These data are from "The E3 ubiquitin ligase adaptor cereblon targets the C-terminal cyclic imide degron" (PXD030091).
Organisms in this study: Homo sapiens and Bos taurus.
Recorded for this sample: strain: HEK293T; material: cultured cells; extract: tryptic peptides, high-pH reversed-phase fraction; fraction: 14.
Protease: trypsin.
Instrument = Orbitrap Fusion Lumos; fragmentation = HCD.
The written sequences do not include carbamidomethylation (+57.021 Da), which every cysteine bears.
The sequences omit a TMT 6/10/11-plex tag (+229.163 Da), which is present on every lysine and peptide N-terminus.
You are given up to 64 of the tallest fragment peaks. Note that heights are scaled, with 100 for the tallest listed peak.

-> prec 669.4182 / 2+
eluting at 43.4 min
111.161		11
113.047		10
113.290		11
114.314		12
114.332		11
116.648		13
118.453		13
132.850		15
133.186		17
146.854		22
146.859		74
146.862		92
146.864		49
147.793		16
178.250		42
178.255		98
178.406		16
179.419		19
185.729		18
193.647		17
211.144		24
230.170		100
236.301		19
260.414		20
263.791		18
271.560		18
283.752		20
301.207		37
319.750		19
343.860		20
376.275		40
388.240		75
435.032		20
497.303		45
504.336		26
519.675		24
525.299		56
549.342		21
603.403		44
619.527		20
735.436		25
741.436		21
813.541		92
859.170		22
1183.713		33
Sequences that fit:
  ASHPIVQK (0.99)
Modifications: only the fixed ones; Molecular formula: C55[13C]8H106N14[15N]2O15; Calculated mass: 1336.8233 Da; Mass error: -1.1 ppm; Cleavages seen: 6 of 7; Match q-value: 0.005; Species: Homo sapiens; Measured neutral mass: 1336.822 Da
Fragment annotation:
111.161		11 ?
113.047		10 ?
113.290		11 ?
114.314		12 ?
114.332		11 ?
116.648		13 ?
118.453		13 ?
132.850		15 ?
133.186		17 ?
146.854		22 ?
146.859		74 ?
146.862		92 ?
146.864		49 ?
147.793		16 ?
178.250		42 ?
178.255		98 ?
178.406		16 ?
179.419		19 ?
185.729		18 ?
193.647		17 ?
211.144		24 ?
230.170		100 intact tag
236.301		19 ?
260.414		20 ?
263.791		18 ?
271.560		18 ?
283.752		20 ?
301.207		37 b1+
319.750		19 ?
343.860		20 ?
376.275		40 y1+
388.240		75 b2+
435.032		20 ?
497.303		45 a3+
504.336		26 y2+
519.675		24 ?
525.299		56 b3+
549.342		21 ?
603.403		44 y3+
619.527		20 ?
735.436		25 b5+
741.436		21 ?
813.541		92 y5+
859.170		22 ?
1183.713		33 ?